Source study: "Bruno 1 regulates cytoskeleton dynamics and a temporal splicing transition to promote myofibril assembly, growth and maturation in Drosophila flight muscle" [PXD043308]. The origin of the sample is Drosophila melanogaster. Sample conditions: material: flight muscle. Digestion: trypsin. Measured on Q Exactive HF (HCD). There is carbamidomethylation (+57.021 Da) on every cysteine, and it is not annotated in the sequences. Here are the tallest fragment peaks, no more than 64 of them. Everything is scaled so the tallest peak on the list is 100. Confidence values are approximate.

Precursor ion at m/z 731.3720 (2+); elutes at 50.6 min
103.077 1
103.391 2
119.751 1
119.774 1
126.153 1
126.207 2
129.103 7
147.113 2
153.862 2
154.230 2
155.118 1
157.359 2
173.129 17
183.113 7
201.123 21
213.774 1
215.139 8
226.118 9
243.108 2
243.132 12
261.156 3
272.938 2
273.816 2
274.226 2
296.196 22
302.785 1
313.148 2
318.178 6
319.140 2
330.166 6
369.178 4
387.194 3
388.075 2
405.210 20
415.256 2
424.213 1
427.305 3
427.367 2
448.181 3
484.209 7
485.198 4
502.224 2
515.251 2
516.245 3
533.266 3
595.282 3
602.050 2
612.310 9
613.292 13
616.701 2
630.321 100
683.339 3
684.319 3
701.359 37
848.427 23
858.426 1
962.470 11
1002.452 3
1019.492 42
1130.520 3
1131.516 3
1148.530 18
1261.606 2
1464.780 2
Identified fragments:
  147.11 y1
  261.16 y2
  318.18 y3
  405.21 y4
  533.27 y5
  630.32 y6
  701.36 y7
  848.43 y8
  962.47 y9
  1019.49 y10
  1148.53 y11
  201.12 b2
  129.10 y1-H2O
  516.25 y5-NH3
  612.31 y6-H2O
  613.29 y6-NH3
  1130.52 y11-H2O
  1131.52 y11-NH3
  183.11 b2-H2O
  296.20 b3-H2O
  173.13 a2
  215.14 int. LE-CO
  226.12 int. PQ
  243.13 int. LE
  319.14 int. GNF
  330.17 int. SLE
  448.18 int. EGNF
Assignment: LSLEGNFAPQSGNK
ID confidence: 0.99
Modifications: none
Precursor error: +2.4 ppm
Bonds covered: 12 of 13
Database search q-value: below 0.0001
Source protein: Voltage-dependent anion-selective channel (porin, Q94920)
Position in protein: 96-109
Species: Drosophila melanogaster
Order taken from the database: L1-S2